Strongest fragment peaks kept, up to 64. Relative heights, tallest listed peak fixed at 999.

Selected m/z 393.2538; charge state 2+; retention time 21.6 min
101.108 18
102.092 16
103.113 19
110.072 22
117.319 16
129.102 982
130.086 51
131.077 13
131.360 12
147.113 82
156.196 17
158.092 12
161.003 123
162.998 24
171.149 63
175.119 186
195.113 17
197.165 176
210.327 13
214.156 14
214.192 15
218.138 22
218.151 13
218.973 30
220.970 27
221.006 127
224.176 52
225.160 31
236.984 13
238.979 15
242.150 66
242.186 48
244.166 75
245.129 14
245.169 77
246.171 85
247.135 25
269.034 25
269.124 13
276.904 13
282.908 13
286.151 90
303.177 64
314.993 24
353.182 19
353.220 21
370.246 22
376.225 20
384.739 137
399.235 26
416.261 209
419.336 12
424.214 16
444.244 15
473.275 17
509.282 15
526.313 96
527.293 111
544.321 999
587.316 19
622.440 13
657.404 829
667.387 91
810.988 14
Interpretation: LKGAIQR
Estimated confidence: 50%
Close rivals: KLAGALGR - 5%
Neutral mass: 784.493 Da
Assigned peaks (best match):
101.108,K immonium
158.092,y1-17
175.119,y1
214.192,a2
224.176,b2-18
225.160,b2-17
242.150,GAI internal
242.186,b2
286.151,y2-17
303.177,y2
353.220,b4-17
370.246,b4
384.739,precursor-17^2+
399.235,y3-17
416.261,y3
527.293,y5-17
544.321,y5

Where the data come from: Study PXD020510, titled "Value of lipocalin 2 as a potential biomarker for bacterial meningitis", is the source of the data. Material from Homo sapiens was analysed. Conditions of this sample: material: cerebrospinal fluid. Enzyme used for proteolysis: trypsin. The instrument used was Q Exactive HF.